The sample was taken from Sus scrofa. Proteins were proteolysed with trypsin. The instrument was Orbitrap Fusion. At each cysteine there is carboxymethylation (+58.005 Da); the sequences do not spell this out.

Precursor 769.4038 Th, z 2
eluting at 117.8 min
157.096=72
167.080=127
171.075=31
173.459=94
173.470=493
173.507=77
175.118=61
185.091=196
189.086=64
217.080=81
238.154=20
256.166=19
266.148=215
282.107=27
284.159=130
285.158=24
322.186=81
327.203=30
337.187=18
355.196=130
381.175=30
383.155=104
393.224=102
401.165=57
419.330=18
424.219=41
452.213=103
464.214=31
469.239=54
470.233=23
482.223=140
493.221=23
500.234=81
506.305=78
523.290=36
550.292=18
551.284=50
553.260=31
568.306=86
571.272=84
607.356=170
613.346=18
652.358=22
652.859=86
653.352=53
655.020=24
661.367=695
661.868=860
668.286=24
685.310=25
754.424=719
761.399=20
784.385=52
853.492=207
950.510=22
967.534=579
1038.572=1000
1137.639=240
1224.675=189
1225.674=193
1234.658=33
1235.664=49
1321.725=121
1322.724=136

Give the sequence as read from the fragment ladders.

Precursor m/z 769.4038, charge 2+, neutral mass 1536.793 Da.

y ions, from the C-terminus, starting at water plus a proton (19.018):
y1 175.118: +156.100 = R
y2 322.186: +147.068 = F
y3 393.224: +71.038 = A
y4 506.305: +113.081 = L/I
y5 607.356: +101.051 = T
y6 754.424: +147.068 = F
y7 853.492: +99.068 = V
y8 967.534: +114.042 = N
y9 1038.572: +71.038 = A
y10 1137.639: +99.067 = V
y11 1224.675: +87.036 = S
y12 1321.725: +97.050 = P
From the last y ion up to MH+: 216.08 = a gap consistent with D + T, or E + S

b series | from N-terminus | start H+ (1.007):
b2 217.080: +216.073 = a gap consistent with D + T, or E + S
b4 401.165: +184.085 = a gap consistent with P + S
b5 500.234: +99.069 = V
b6 571.272: +71.038 = A
b7 685.310: +114.038 = N
b8 784.385: +99.075 = V

What the steps support is [216.073 Da]PSVANVFTLAFR; they leave the rest open. L is written for L/I.

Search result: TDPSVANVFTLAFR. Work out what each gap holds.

216.073: TD, 216.075 by calculation
Total: 1536.794 Da calculated, 1536.793 Da from the precursor.

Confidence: 99%
Fragment assignments: 175.118: y1, 322.186: y2, 393.224: y3, 506.305: y4, 607.356: y5, 754.424: y6, 853.492: y7, 967.534: y8, 1038.572: y9, 1137.639: y10, 1224.675: y11, 1321.725: y12, 661.367: y12++, 217.080: b2, 401.165: b4, 500.234: b5, 571.272: b6, 685.310: b7, 784.385: b8, 950.510: y8-NH3, 652.358: y12-H2O++, 383.155: b4-H2O, 482.223: b5-H2O, 553.260: b6-H2O, 668.286: b7-NH3, 189.086: a2, 157.096: int. PS-CO, 167.080: int. PS-H2O, 185.091: int. PS, 266.148: int. PSV-H2O, 284.159: int. PSV, 355.196: int. PSVA, 469.239: int. PSVAN, 568.306: int. PSVANV, 661.868: y12++ isotope, 1225.674: y11 isotope, 1322.724: y12 isotope